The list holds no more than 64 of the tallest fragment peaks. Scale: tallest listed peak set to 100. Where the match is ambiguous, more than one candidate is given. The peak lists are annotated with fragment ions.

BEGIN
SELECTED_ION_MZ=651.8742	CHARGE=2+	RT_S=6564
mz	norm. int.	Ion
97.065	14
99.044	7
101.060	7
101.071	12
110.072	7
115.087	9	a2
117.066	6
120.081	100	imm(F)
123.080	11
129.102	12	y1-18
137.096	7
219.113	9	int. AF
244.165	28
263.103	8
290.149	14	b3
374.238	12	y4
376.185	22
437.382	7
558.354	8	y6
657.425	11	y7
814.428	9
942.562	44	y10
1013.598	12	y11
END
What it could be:
1. AAFAGDIVAIGGLK (0.90)
PTMs: none; Monoisotopic mass: 1301.7343 Da; Matched intensity: 62%; Cleavages seen: 5 of 13; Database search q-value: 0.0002; Species: Chlamydomonas reinhardtii; Residues the ladder does not order: A1-F3, G5-I7, A9-I10, G11-K14

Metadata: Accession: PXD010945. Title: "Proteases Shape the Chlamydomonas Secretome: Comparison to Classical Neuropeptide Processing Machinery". The sample material stems from Chlamydomonas reinhardtii. Recorded for this sample: material: soluble secretome of mating gametes; extract: SDS-PAGE gel slice, tryptic digest. Protease: trypsin. Instrument: Orbitrap Fusion.